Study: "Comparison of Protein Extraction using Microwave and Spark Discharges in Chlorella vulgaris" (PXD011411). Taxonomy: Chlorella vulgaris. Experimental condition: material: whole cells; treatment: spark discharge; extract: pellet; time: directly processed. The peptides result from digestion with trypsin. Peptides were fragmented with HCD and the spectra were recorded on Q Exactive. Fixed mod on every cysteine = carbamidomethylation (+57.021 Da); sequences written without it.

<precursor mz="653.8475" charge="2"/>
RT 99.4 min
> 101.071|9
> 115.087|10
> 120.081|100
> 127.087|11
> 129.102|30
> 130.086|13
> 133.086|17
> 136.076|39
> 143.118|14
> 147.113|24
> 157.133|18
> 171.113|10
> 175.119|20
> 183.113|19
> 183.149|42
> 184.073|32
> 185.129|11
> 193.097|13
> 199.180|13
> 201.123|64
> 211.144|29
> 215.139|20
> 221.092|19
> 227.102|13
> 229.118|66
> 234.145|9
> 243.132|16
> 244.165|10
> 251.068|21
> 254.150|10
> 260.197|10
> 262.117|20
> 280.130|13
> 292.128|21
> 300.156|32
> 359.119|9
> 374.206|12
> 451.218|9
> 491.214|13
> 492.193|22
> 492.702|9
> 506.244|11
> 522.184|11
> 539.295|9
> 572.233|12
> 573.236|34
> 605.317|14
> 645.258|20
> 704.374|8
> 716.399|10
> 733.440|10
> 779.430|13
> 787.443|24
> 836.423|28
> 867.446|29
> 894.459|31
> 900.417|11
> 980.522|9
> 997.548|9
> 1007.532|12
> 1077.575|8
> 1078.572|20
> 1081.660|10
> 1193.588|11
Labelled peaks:
y(1) +K: 147.113
y(2) +L: 260.197
y(6): 779.430
y(7) +D: 894.459
y(8) +L: 1007.532
y(9) +A: 1078.572
b(2) +LD: 229.118
b(3) +A: 300.156
y(1)-H2O: 129.102
y(1)-NH3: 130.086
a(2): 201.123
internal-DEN: 359.119
internal-DENY: 522.184
imm Y: 136.076
Peptide call: LDALDENYLLK (confidence 99%)
Mass error: -0.9 ppm | Share of listed intensity explained: 30% | Protein match: Pectin acetylesterase (D9Q98_001499, A0A9D4Z2R9)